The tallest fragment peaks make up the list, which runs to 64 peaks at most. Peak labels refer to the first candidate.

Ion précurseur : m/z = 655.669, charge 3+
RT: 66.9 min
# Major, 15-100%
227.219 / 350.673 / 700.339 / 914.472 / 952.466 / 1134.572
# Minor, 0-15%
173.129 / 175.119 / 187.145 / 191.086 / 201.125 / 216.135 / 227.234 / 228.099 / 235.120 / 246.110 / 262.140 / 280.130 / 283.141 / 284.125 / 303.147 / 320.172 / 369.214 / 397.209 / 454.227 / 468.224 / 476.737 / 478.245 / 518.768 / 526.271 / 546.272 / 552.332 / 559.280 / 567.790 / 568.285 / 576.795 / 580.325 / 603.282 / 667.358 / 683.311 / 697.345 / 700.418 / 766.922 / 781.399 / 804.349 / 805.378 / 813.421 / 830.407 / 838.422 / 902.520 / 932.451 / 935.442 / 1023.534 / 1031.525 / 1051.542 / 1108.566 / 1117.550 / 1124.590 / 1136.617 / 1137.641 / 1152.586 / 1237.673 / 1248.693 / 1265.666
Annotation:
| m/z | ion |
|---|---|
| 175.119 | y1 +R |
| 603.282 | y5 |
| 700.339 | y6 +P |
| 350.673 | y6(2+) |
| 813.421 | y7 +I |
| 914.472 | y8 +T |
| 320.172 | b2 +YR |
| 580.325 | b4 +FL |
| 667.358 | b5 +S |
| 781.399 | b6 +N |
| 838.422 | b7 +G |
| 952.466 | b8 +N |
| 476.737 | b8(2+) |
| 1051.542 | b9 +V |
| 526.271 | b9(2+) |
| 1152.586 | b10 +T |
| 576.795 | b10(2+) |
| 1265.666 | b11 +I |
| 683.311 | y6-NH3 |
| 303.147 | b2-NH3 |
| 935.442 | b8-NH3 |
| 468.224 | b8-NH3(2+) |
| 1134.572 | b10-H2O |
| 567.790 | b10-H2O(2+) |
| 568.285 | b10-NH3(2+) |
| 552.332 | a4 |
| 1023.534 | a9 |
| 1124.590 | a10 |
| 1237.673 | a11 |
| 173.129 | int(LS-CO) |
| 201.125 | int(LS) |
| 283.141 | int(PGQ) |
| 369.214 | int(TIPG) |
Top candidate: YRFLSNGNVTIPGQQDR (confidence 99%)
Modifications: none
Elemental formula: C85H133N27O27
Calculated mass: 1963.9864 Da
Explained intensity: 75%
Backbone bonds with an ion: 11 of 16
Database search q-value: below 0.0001
Precursor neutral mass: 1963.985 Da
Residues the ladder does not order: Y1-R2, F3-L4, G13-D16

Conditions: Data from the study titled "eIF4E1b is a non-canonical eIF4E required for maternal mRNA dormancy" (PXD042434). Origin (species): Danio rerio. Proteins were cut into peptides with trypsin. Fragmentation: HCD.